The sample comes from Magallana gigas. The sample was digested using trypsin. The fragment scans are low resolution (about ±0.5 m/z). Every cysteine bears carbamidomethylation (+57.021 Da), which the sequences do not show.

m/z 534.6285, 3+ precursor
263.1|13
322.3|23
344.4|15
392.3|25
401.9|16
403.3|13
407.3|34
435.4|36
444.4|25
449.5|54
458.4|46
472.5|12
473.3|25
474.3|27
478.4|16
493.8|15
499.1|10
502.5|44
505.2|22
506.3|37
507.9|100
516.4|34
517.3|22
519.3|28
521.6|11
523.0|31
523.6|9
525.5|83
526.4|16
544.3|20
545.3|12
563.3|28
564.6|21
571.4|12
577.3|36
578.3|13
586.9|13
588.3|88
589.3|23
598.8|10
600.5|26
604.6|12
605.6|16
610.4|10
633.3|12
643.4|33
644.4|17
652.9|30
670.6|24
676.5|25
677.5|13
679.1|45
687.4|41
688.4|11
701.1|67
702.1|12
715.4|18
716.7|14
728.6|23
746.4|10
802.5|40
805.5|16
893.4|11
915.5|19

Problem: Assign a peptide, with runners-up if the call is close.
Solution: {"NMDKLISLVNAQQK": 0.99}

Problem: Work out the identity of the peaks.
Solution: 344.4 y6^2+; 401.9 b7^2+; 403.3 y3; 444.4 y8^2+; 458.4 b8^2+; 474.3 y4; 507.9 b9^2+; 571.4 y5-NH3; 588.3 y5; 589.3 y5 iso1; 600.5 b11^2+; 679.1 y12^2+; 687.4 y6; 688.4 y6 iso1; 715.4 b6; 728.6 b13^2+; 802.5 b7; 915.5 b8

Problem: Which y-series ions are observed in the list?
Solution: y3, y4, y5, y6, y8 and y12.

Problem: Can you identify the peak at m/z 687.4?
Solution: m/z 687.4 is assigned as y6, that is, the last 6 residues (VNAQQK), charge 1+.

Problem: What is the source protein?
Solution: Alpha-mannosidase (A0A8W8ILW0), residues 314 to 327; number of other genes with the same peptide: 1.

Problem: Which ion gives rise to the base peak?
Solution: That's b9^2+ at m/z 507.9, in other words the first 9 residues (NMDKLISLV), charge 2+.